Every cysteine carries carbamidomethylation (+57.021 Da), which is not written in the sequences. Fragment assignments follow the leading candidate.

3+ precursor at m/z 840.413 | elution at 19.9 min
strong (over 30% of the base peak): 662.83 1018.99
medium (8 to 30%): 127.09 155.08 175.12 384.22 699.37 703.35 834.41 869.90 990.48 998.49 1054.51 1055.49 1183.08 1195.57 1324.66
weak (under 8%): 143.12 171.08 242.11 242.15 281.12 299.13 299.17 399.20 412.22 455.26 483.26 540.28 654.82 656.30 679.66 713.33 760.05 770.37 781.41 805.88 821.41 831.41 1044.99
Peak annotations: y1 175.12 | y7 699.37 | y10 998.49 | y13 1324.66 | y13(2+) 662.83 | y16(2+) 805.88 | y18(2+) 869.90 | y20(2+) 990.48 | y21(2+) 1018.99 | y22(2+) 1054.51 | y24(3+) 760.05 | y25(2+) 1183.08 | b2 155.08 | b3 242.11 | b4 299.13 | b5 412.22 | b6 483.26 | b7 540.28 | b9 781.41 | b14 1195.57 | y4-NH3 399.20 | b4-H2O 281.12 | b10-NH3 821.41 | a2 127.09 | a5 384.22 | a6 455.26 | precursor-H2O(3+) 834.41 | int GP[Oxidation] 171.08 | int P[Oxidation]K 242.15 | int GP[Oxidation]K 299.17
Best candidate: GPSGLAGP[Oxidation]KGANGDP[Oxidation]GRP[Oxidation]GEP[Oxidation]GLP[Oxidation]GAR
Confidence: 75%
Precursor neutral mass: 2518.217 Da

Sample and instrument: Species sampled: Homo sapiens. The peptides come from proteins digested with trypsin. Instrument: Q Exactive HF, HCD.